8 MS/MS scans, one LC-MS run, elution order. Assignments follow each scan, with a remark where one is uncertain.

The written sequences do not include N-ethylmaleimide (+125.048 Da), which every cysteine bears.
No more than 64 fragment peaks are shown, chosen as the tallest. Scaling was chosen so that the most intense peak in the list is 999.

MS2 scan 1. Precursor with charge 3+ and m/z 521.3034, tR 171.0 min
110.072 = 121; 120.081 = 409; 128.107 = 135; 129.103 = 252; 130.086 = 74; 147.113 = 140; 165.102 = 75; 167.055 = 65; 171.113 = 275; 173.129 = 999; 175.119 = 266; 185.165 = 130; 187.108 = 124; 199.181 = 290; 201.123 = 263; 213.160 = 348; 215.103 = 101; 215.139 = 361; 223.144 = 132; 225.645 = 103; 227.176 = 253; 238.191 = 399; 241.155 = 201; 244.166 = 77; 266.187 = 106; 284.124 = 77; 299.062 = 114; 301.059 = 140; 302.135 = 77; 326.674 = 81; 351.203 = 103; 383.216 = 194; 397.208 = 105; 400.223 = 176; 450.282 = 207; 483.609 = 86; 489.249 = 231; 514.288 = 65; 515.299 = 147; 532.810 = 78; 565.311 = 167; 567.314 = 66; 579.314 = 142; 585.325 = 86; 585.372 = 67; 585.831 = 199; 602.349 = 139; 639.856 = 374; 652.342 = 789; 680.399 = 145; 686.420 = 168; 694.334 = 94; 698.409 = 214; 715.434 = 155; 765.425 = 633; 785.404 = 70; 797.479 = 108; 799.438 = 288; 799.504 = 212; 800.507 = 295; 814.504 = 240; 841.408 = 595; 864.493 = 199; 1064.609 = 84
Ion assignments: 175.119 y1; 450.282 y3; 225.645 y3++; 565.311 y4; 652.342 y5; 326.674 y5++; 765.425 y6; 383.216 y6++; 864.493 y7; 1064.609 y9; 532.810 y9++; 639.856 y11++; 585.325 b5; 698.409 b6; 797.479 b7; 266.187 b2-H2O; 567.314 b5-H2O; 680.399 b6-H2O; 128.107 a1; 515.299 p-H2O+++; 284.124 internal DVS-H2O; 302.135 internal DVS; 120.081 imm(F)
Peptide: (+42.01)-IKDVSLVLSDFKR - 85%; alternatively none of these - 15%
Backbone bonds with an ion: 9 of 12
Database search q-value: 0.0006
Source protein: LD11307p (Dmel\CG8545, A1Z909)

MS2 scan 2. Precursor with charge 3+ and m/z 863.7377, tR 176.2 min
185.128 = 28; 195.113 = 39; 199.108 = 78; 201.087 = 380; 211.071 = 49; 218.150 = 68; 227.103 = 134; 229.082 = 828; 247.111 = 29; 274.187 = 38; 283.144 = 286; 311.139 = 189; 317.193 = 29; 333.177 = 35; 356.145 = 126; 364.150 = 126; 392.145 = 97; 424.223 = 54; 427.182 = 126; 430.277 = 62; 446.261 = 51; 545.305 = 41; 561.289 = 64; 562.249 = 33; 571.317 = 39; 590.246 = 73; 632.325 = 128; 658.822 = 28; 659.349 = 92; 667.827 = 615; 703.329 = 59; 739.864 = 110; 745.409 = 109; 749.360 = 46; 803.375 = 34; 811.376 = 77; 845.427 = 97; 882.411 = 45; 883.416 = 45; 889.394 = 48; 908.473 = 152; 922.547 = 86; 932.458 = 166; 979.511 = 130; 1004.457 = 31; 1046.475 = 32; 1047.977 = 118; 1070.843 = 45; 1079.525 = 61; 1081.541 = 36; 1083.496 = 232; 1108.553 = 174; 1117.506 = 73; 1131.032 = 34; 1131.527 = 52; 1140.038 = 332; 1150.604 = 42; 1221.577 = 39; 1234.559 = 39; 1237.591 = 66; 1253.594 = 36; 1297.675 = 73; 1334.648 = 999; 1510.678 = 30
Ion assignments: 317.193 y3; 430.277 y4; 545.305 y5; 659.349 y6; 845.427 y7; 932.458 y8; 1079.525 y9; 1253.594 y11; 1004.457 y18++; 1047.977 y19++; 1083.496 y20++; 1140.038 y21++; 311.139 b2; 424.223 b3; 1510.678 b14; 1131.032 y21-H2O++; 1131.527 y21-NH3++; 703.329 b13-H2O++; 283.144 a2
Peptide: FYLASARPEGQ(+0.98)DSSFSWNDLAAR - 90%
Backbone bonds with an ion: 12 of 22
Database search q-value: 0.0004
Source protein: Methionine--tRNA ligase, cytoplasmic (MetRS, A1ZBE9)

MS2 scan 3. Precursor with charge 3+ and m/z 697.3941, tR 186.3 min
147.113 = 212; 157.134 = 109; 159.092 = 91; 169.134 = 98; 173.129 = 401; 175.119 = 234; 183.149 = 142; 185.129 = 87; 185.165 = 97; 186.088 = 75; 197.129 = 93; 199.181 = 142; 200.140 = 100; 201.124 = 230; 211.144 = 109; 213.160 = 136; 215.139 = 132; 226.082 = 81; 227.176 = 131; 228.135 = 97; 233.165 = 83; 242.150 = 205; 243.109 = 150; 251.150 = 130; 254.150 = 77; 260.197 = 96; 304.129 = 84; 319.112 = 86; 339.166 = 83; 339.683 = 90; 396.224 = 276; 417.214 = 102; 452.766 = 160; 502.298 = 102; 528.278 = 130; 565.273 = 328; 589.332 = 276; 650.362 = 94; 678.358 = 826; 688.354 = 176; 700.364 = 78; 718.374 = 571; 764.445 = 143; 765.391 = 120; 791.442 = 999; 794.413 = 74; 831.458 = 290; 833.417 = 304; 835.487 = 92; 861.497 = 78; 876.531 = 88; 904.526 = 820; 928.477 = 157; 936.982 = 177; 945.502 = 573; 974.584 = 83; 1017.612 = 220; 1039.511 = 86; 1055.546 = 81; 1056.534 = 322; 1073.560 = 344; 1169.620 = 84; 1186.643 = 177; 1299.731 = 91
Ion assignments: 147.113 y1; 260.197 y2; 502.298 y4; 589.332 y5; 718.374 y6; 831.458 y7; 945.502 y8; 1073.560 y9; 1186.643 y10; 1299.731 y11; 650.362 y11++; 251.150 b2; 565.273 b5; 678.358 b6; 339.683 b6++; 791.442 b7; 396.224 b7++; 904.526 b8; 452.766 b8++; 1017.612 b9; 700.364 y6-H2O; 928.477 y8-NH3; 1055.546 y9-H2O; 1056.534 y9-NH3; 528.278 y9-H2O++; 1169.620 y10-NH3; 876.531 a8; 199.181 internal LL-CO; 200.140 internal NI-CO; 227.176 internal LL; 228.135 internal NI; 242.150 internal LQ; 243.109 internal QN
Peptide: HLQAN(+0.98)LLLIQNIESNQLK - 50%; alternatively HLQ(+0.98)ANLLLIQNIESNQLK - 45%
The peaks do not settle the modification site.
Source protein: Tripeptidyl-peptidase 2 (TppII, Q9V6K1)

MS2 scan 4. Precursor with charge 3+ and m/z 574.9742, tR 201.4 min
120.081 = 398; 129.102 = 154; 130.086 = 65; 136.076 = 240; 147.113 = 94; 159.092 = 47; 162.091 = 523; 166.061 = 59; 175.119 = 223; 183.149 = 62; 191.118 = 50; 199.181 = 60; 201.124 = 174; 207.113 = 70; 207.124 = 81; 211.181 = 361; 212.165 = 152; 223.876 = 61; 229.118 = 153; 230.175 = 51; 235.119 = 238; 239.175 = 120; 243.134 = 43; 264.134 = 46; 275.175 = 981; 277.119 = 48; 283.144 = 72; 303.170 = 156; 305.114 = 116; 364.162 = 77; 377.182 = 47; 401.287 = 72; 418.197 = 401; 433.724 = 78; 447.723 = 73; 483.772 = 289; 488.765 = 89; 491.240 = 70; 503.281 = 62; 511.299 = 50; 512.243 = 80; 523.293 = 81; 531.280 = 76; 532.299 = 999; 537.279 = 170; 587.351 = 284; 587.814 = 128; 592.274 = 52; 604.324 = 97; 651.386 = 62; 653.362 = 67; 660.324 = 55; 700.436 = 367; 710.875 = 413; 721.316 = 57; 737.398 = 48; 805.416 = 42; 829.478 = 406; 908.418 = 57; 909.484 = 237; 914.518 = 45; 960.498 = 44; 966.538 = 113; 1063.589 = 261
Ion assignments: 175.119 y1; 401.287 y3; 587.351 y5; 700.436 y6; 829.478 y7; 966.538 y8; 483.772 y8++; 1063.589 y9; 532.299 y9++; 653.362 y11++; 710.875 y12++; 303.170 b2; 418.197 b3; 531.280 b4; 660.324 b5; 447.723 b7++; 512.243 b8++; 523.293 y9-H2O++; 587.814 y10-H2O++; 275.175 a2; 201.124 internal DL-CO; 207.124 internal PH-CO; 229.118 internal DL; 235.119 internal PH; 243.134 internal LE; 364.162 internal EPH; 136.076 imm(Y)
Peptide: (+26.02)-LYDLEPHELGELIR - 50%; alternatively none of these - 50%

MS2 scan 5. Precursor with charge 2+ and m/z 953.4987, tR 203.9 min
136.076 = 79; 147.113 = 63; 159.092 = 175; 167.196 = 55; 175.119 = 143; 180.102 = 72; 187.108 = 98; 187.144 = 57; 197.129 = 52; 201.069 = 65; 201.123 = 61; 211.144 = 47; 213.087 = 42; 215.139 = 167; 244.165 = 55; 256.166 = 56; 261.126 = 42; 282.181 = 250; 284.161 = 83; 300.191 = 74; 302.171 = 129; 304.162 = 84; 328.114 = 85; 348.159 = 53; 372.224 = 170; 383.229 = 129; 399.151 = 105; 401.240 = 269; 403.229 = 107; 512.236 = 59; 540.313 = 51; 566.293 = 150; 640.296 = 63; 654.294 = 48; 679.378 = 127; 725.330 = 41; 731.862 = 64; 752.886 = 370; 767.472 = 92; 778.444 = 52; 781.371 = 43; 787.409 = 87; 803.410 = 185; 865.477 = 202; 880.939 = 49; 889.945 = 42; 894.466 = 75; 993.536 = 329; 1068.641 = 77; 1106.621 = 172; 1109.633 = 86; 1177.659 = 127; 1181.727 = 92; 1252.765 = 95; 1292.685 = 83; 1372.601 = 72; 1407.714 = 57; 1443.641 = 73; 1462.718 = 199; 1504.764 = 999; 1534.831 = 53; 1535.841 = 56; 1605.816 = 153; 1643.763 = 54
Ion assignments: 175.119 y1; 304.162 y2; 403.229 y3; 566.293 y4; 679.378 y5; 778.444 y6; 865.477 y7; 993.536 y8; 1106.621 y9; 1177.659 y10; 1292.685 y11; 1407.714 y12; 1504.764 y13; 752.886 y13++; 1605.816 y14; 803.410 y14++; 187.108 b2; 300.191 b3; 401.240 b4; 282.181 b3-H2O; 383.229 b4-H2O; 781.371 b8-H2O; 187.144 internal IT-CO; 197.129 internal IT-H2O; 201.123 internal SI; 213.087 internal PD; 215.139 internal IT; 284.161 internal SIT-H2O; 302.171 internal SIT; 328.114 internal PDD; 399.151 internal PDDA; 512.236 internal PDDAI; 640.296 internal PDDAIQ; 136.076 imm(Y)
Peptide: VSITPDDAIQSVLYVER as its M+1 isotope - 99%
Backbone bonds with an ion: 15 of 16
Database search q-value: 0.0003

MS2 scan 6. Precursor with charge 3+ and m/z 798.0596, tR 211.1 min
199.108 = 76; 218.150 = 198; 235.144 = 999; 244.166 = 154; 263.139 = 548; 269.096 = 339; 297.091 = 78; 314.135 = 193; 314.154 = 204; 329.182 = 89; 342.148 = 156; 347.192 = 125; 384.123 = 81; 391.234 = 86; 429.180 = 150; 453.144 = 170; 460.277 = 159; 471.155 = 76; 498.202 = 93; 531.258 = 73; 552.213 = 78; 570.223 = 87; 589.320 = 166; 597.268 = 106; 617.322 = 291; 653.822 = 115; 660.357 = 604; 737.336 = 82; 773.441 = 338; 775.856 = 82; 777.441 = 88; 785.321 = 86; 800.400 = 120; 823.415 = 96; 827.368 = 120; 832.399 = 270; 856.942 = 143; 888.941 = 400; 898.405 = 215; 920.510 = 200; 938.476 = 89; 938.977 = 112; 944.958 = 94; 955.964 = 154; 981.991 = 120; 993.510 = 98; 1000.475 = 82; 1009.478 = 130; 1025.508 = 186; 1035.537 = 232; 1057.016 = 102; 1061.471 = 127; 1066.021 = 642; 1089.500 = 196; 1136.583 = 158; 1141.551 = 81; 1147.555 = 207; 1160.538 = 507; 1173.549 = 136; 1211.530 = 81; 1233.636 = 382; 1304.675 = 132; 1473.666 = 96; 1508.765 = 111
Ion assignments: 244.166 y2; 391.234 y3; 653.822 y10++; 775.856 y12++; 832.399 y13++; 888.941 y14++; 938.476 y15++; 981.991 y16++; 1025.508 y17++; 342.148 b2; 429.180 b3; 800.400 y13-CH4SO++; 856.942 y14-CH4SO++; 993.510 y17-CH4SO++; 498.202 b4-H2O; 597.268 b5-H2O; 314.154 a2; 938.977 y15++ 13C
Peptide: CLSSVILEDM(+15.99)REFAHQFPK as its M+1 isotope - 90%
Backbone bonds with an ion: 9 of 18
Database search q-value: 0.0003
Source protein: RE02581p (Nrd1, Q5U158)

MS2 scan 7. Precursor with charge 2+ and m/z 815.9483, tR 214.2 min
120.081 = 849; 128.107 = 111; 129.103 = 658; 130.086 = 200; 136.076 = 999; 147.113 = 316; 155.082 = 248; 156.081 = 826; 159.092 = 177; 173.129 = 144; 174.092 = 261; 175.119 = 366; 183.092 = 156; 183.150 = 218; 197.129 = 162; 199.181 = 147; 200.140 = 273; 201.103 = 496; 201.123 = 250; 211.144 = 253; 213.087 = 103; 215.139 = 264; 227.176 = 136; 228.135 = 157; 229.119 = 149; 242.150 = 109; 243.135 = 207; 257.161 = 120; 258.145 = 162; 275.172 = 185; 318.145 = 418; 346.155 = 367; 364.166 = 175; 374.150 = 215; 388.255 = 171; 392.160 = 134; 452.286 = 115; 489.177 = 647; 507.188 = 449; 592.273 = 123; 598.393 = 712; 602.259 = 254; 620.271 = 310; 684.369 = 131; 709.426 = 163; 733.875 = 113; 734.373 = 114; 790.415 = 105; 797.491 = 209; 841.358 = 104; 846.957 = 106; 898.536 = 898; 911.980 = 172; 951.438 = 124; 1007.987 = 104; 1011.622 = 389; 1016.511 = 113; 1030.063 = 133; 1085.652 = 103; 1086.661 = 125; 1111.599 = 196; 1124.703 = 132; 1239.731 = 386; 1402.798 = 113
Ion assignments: 147.113 y1; 275.172 y2; 388.255 y3; 598.393 y5; 797.491 y7; 898.536 y8; 1011.622 y9; 1124.703 y10; 1239.731 y11; 1402.798 y12; 392.160 b2; 507.188 b3; 620.271 b4; 129.103 y1-H2O; 130.086 y1-NH3; 257.161 y2-H2O; 258.145 y2-NH3; 709.426 y6-NH3; 374.150 b2-H2O; 489.177 b3-H2O; 602.259 b4-H2O; 201.103 a1; 364.166 a2; 592.273 a4; 183.150 internal PL-CO; 197.129 internal IT-H2O; 199.181 internal LI-CO; 201.123 internal DL-CO; 211.144 internal PL; 215.139 internal IT; 227.176 internal LI; 229.119 internal DL; 242.150 internal IQ; 452.286 internal QPLI; 136.076 imm(Y); 159.092 imm(W)
Peptide: (+42.01)-WYDLITAQPLIQK - 90%
Backbone bonds with an ion: 10 of 12
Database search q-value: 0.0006
Source protein: Bifunctional glutamate/proline--tRNA ligase (GluProRS, P28668)

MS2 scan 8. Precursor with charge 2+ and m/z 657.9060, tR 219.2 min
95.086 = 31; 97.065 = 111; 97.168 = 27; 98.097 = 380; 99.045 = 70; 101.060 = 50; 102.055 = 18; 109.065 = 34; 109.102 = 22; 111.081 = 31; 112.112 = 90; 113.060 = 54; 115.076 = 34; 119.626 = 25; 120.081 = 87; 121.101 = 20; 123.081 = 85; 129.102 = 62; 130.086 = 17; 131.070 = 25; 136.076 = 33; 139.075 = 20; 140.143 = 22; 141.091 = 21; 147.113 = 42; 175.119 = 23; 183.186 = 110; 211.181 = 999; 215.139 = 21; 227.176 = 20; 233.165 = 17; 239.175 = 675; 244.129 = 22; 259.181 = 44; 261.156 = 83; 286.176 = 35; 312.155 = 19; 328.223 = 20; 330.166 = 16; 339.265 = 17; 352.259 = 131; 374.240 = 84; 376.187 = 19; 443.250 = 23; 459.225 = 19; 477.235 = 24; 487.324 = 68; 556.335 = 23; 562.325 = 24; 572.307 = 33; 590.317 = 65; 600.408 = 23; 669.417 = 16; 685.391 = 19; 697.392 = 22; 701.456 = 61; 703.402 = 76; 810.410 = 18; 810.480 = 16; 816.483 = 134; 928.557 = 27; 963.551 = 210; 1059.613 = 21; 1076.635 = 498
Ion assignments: 147.113 y1; 261.156 y2; 374.240 y3; 487.324 y4; 600.408 y5; 701.456 y6; 816.483 y7; 963.551 y8; 1076.635 y9; 239.175 b2; 352.259 b3; 129.102 y1-H2O; 130.086 y1-NH3; 244.129 y2-NH3; 1059.613 y9-NH3; 697.392 b6-H2O; 810.480 b7-H2O; 112.112 a1; 211.181 a2; 215.139 internal TL; 227.176 internal LL; 312.155 internal DTL-H2O; 328.223 internal TLL; 330.166 internal DTL; 376.187 internal LFD; 443.250 internal DTLL; 477.235 internal LFDT; 120.081 imm(F)
Peptide: (+26.02)-IVLFDTLLLNK - 85%; alternatively (+26.02)-IVIFDTLLLNK - 5%
Leucine and isoleucine cannot be told apart here.
Backbone bonds with an ion: 9 of 10

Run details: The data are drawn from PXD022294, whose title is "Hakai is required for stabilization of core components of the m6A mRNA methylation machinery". Sample: Drosophila melanogaster. Sample conditions: strain: S2R+; material: cells; genotype: control knockdown (lacZ dsRNA). Digestion was done with trypsin. The peptide ions were fragmented by HCD; the mass spectrometer was Q Exactive Plus.